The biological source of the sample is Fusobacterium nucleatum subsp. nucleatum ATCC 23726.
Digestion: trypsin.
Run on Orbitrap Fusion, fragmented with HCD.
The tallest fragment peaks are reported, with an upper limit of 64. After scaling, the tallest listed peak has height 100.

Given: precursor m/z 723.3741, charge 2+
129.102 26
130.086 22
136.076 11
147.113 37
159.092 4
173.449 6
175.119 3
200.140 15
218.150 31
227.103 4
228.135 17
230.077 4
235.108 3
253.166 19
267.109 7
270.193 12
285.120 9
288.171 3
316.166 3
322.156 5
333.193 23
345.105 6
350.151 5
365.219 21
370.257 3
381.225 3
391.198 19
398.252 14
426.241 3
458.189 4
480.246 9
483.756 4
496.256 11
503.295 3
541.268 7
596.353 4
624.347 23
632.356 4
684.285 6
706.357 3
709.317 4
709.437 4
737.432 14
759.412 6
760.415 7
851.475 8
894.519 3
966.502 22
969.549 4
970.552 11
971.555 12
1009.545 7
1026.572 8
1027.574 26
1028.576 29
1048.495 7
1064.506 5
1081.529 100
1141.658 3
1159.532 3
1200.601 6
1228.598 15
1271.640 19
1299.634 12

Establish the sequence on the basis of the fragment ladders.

The precursor has m/z 723.3741 and charge 2+, which gives a neutral mass of 1444.734 Da.

Starting from water plus a proton (19.018), the y series reads from the C-terminus:
y1 147.113: +128.095 = K
y2 218.150: +71.037 = A
y3 365.219: +147.069 = F
y4 480.246: +115.027 = D
y6 709.317: +229.071 = a gap (could be D + N, in either order)
y? 1048.495: +339.178 = residues left unassigned
Beyond the last y ion, up to the whole peptide (MH+): 397.25 = residues left unassigned

b ions read from the N-terminal end; the starting point is a proton (1.007):
b2 270.193: +269.186 = a gap (could be L/I + R, in either order)
b3 398.252: +128.059 = Q
b5 624.347: +226.095 = a gap (could be E + P, in either order)
b6 737.432: +113.085 = L/I
b7 851.475: +114.043 = N
b8 966.502: +115.027 = D
b9 1081.529: +115.027 = D
b10 1228.598: +147.069 = F
b11 1299.634: +71.036 = A
From the end of the b ladder to the whole peptide (MH+, less water): 128.10 = K

Partial sequence: [269.186 Da]Q[226.095 Da]LNDDFAK. Read L as L or I.

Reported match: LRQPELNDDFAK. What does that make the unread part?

The gap of 269.186 is LR, calculated 269.185.
The gap of 226.095 is PE, calculated 226.095.
Total: 1444.731 Da calculated, 1444.734 Da from the precursor.

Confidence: near certain
Assignments: 129.10 y1-H2O, 130.09 y1-NH3, 147.11 y1, 200.14 y2-H2O, 218.15 y2, 227.10 int PE, 228.14 int LN, 230.08 int ND, 253.17 b2-NH3, 270.19 b2, 345.11 int NDD, 365.22 y3, 370.26 a3, 381.23 b3-NH3, 398.25 b3, 426.24 b7^2, 458.19 int LNDD, 480.25 y4, 483.76 b8^2, 541.27 b9^2, 596.35 a5, 624.35 b5, 684.29 int PELNDD, 709.32 y6, 709.44 a6, 737.43 b6, 851.48 b7, 966.50 b8, 1048.50 y9, 1064.51 b9-NH3, 1081.53 b9, 1159.53 y10-NH3, 1200.60 a10, 1228.60 b10, 1271.64 a11, 1299.63 b11